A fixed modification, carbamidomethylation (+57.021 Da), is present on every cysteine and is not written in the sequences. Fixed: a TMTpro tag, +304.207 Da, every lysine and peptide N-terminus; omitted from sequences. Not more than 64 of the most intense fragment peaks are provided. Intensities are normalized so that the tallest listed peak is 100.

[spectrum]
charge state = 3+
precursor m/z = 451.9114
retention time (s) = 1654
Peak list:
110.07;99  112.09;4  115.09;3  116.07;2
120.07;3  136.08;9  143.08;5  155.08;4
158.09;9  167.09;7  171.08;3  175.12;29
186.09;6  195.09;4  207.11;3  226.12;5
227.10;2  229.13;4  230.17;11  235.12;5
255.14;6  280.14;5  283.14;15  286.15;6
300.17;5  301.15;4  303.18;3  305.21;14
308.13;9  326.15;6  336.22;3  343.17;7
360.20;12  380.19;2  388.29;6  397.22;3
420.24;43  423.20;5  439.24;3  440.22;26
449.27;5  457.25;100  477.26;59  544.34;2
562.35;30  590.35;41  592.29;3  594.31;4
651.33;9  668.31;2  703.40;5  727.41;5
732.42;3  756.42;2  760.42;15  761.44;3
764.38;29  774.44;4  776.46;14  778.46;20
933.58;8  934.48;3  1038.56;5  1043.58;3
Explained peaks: [(175.12, "y1 +R"), (303.18, "y2 +Q"), (360.20, "y3 +G"), (457.25, "y4 +P"), (229.13, "y4²⁺"), (594.31, "y5 +H"), (651.33, "y6 +G"), (764.38, "y7 +P[+15.9949]"), (934.48, "y9 +GL"), (420.24, "b1 +D"), (477.26, "b2 +G"), (590.35, "b3 +L"), (703.40, "b4 +P[+15.9949]"), (760.42, "b5 +G"), (158.09, "y1-NH3"), (286.15, "y2-NH3"), (343.17, "y3-NH3"), (439.24, "y4-H2O"), (440.22, "y4-NH3"), (449.27, "a2"), (562.35, "a3"), (732.42, "a5"), (143.08, "internal P[+15.9949]G-CO"), (155.08, "internal PG"), (167.09, "internal GH-CO"), (171.08, "internal P[+15.9949]G"), (186.09, "internal GQ"), (195.09, "internal GH"), (235.12, "internal HP"), (283.14, "internal PGQ"), (308.13, "internal P[+15.9949]GH"), (110.07, "imm(H)"), (112.09, "imm(R-NH3)"), (305.21, "tag ion")]
First choice: DGLP[+15.9949]GHPGQR, 90%
PTMs: oxidation on P4
Chemical formula: C51[13C]7H93N17[15N]2O18
Bonds covered: 9 of 9
Stretches of unproven order: none

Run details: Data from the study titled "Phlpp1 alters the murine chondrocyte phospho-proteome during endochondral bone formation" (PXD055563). Taxon: Mus musculus. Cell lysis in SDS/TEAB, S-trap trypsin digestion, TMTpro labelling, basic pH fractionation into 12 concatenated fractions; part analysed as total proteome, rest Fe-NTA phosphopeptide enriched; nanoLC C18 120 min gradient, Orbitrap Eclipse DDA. Experimental condition: material: chondrocytes; extract: total protein (unenriched); fraction: 05. Digestion protease: trypsin.